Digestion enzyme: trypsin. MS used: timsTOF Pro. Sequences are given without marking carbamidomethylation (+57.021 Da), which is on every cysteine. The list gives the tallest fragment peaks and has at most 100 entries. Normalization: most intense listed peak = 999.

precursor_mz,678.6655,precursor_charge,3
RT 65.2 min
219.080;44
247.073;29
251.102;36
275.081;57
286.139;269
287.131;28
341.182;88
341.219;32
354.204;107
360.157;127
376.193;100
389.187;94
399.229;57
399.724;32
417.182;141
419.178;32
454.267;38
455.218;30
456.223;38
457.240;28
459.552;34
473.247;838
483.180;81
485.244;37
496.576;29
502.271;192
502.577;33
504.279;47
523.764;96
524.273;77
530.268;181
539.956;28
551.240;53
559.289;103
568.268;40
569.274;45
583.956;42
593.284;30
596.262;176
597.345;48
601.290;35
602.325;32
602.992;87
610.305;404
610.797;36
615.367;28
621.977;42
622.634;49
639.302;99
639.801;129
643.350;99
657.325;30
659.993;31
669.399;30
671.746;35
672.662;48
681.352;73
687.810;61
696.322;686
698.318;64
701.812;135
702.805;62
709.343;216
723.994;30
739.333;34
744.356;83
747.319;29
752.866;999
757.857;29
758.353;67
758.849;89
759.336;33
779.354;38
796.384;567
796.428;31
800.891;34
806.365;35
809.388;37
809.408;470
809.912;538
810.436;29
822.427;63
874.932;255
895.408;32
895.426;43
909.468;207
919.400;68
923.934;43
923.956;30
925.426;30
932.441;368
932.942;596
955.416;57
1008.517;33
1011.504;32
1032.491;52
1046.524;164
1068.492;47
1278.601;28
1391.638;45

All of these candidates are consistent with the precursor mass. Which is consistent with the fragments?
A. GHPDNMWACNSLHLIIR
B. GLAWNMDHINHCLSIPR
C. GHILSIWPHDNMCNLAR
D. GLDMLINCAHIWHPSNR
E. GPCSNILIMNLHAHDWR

GLDMLINCAHIWHPSNR (D).

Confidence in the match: 0.99
Ion assignments: 219.080 is DM-CO internal, 247.073 is DM internal, 275.081 is NC internal, 286.139 is b3, 341.219 is LIN internal, 360.157 is LDM internal, 376.193 is y3, 389.187 is a4, 417.182 is b4, 456.223 is y4-NH3, 473.247 is y4, 483.180 is NCAH internal, 502.271 is a5, 523.764 is y8²⁺, 530.268 is b5, 559.289 is y9²⁺, 593.284 is y5-NH3, 610.305 is y5, 610.797 is b11-H2O²⁺, 639.302 is y10²⁺, 639.801 is y10²⁺ isotope, 643.350 is b6, 672.662 is p-H2O³⁺, 687.810 is y11-NH3²⁺, 696.322 is y11²⁺, 744.356 is y12-NH3²⁺, 752.866 is y12²⁺, 779.354 is y6-NH3, 796.384 is y6, 800.891 is y13-NH3²⁺, 809.408 is y13²⁺, 809.912 is y13²⁺ isotope, 874.932 is y14²⁺, 909.468 is y7, 923.934 is y15-NH3²⁺, 932.441 is y15²⁺, 932.942 is y15²⁺ isotope, 1046.524 is y8, 1391.638 is y11